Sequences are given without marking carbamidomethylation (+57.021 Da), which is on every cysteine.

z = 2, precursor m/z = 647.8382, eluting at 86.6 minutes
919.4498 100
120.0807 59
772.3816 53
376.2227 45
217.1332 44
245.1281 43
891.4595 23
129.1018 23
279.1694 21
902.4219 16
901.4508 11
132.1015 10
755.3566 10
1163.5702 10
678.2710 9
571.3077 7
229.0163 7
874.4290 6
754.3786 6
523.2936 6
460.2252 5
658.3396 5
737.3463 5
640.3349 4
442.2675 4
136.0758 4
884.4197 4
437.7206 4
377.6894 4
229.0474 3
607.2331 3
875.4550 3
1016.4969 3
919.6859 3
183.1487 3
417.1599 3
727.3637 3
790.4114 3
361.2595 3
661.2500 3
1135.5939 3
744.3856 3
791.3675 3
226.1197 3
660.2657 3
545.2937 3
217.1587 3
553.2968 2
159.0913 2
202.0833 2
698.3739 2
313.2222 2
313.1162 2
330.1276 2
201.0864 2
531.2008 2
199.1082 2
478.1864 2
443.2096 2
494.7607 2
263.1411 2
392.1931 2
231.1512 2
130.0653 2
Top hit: KIAEESNFPFI, probability 99%
Precursor error: +1.0 ppm | Intensity explained: 79% | Bond coverage: 8 of 10 | Protein's organism: Homo sapiens | Neutral mass: 1293.662 Da | Stretches of unproven order: K1-A3
Fragment matches:
120.0807 → imm. F
132.1015 → y1+
201.0864 → internal AE
202.0833 → internal SN
217.1332 → internal FP-CO
245.1281 → internal FP
279.1694 → y2+
313.2222 → b3+
330.1276 → internal AEE
376.2227 → y3+
377.6894 → b7-H2O++
392.1931 → internal FPF
417.1599 → internal AEES
442.2675 → b4+
443.2096 → internal IAEE
460.2252 → b8++
523.2936 → y4+
553.2968 → b5-H2O+
571.3077 → b5+
640.3349 → b6-H2O+
658.3396 → b6+
744.3856 → a7+
754.3786 → b7-H2O+
755.3566 → b7-NH3+
772.3816 → b7+
891.4595 → a8+
902.4219 → b8-NH3+
919.4498 → b8+
1016.4969 → b9+
1163.5702 → b10+

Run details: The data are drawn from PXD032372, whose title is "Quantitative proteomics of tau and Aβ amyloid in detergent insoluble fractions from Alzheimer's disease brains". Sample: Homo sapiens. Proteolytic enzyme: Lys-N. Recorded with HCD fragmentation (instrument: Orbitrap Eclipse).